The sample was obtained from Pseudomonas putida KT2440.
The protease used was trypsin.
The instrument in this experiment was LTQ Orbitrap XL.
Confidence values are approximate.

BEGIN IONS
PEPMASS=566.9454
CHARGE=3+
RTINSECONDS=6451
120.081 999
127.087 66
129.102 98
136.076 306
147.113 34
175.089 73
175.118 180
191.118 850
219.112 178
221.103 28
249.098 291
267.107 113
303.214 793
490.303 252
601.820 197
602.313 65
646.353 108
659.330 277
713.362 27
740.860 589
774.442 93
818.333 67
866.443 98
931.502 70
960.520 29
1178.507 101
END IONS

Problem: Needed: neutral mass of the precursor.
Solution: 1697.814 Da [(m/z − 1.00728) × 3].

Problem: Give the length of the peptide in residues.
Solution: It contains 14 residues.

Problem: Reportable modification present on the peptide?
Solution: No, none to report.

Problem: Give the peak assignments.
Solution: 120.08 Imm-F; 191.12 a2+; 303.21 y2+; 740.86 y12++; 136.08 Imm-Y; 659.33 y11++; 601.82 y10++; 175.12 y1+; 219.11 b2+; 646.35 y5+; 774.44 y6+; 960.52 y7+

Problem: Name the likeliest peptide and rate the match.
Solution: AFYDGNAWKVEDKR (prob. 0.99)

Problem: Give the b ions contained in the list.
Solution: b2.

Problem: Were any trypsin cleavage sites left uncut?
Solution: 2, C-terminal to K9 and K13.

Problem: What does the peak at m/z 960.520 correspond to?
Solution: m/z 960.520 corresponds to y7+, i.e. the last 7 residues (WKVEDKR), charge 1+.